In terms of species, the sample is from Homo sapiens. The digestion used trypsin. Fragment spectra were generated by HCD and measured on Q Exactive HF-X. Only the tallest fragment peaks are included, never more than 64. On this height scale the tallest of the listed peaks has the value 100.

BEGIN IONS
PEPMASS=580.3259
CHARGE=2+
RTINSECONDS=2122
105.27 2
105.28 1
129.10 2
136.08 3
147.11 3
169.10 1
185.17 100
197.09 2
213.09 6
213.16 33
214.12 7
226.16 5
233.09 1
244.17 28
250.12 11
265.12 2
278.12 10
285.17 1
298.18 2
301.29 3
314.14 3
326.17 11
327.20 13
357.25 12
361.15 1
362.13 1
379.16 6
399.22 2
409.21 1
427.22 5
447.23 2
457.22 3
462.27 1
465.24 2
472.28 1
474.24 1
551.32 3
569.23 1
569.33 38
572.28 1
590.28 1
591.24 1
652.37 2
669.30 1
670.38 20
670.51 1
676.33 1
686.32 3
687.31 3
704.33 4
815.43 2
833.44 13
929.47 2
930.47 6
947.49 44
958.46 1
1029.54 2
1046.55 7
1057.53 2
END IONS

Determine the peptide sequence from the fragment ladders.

The precursor, m/z 580.3259 with charge state 2+, has neutral mass 1158.637 Da.

y series (read from the C-terminus; start 19.018, water plus a proton):
y1 147.11: +128.09 = K
y2 244.17: +97.06 = P
y3 357.25: +113.08 = L/I
y4 472.28: +115.03 = D
y5 569.33: +97.05 = P
y6 670.38: +101.05 = T
y7 833.44: +163.06 = Y
y8 947.49: +114.05 = N
y9 1046.55: +99.06 = V
From the final y ion to the whole peptide (MH+): 113.09 = L/I

From a start of one proton (1.007), the b ions read from the N-terminal end:
b2 213.16: +212.15 = a gap (could be L/I + V, in either order)
b3 327.20: +114.04 = N

Result: IVNYTPDLPK, 1158.628 Da (calculated). Telling L from I takes more than these masses.

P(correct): 99%
Peak identities: 185.17 a2, 947.49 y8, 569.33 y5, 213.16 b2, 244.17 y2, 670.38 y6, 833.44 y7, 327.20 b3, 357.25 y3, 250.12 internal NY-CO, 326.17 internal PDL, 278.12 internal NY, 1046.55 y9, 214.12 internal VN, 379.16 internal NYT, 213.09 internal PD, 930.47 y8-NH3, 226.16 y2-H2O, 427.22 internal TPDL, 136.08 imm. Y, 147.11 y1, 314.14 internal TPD, 551.32 y5-H2O, 929.47 y8-H2O, 1029.54 y9-NH3, 129.10 y1-H2O, 815.43 y7-H2O, 265.12 internal YT, 465.24 y8-H2O²⁺, 652.37 y6-H2O, 472.28 y4, 285.17 y5²⁺, 361.15 internal NYT-H2O, 474.24 y8²⁺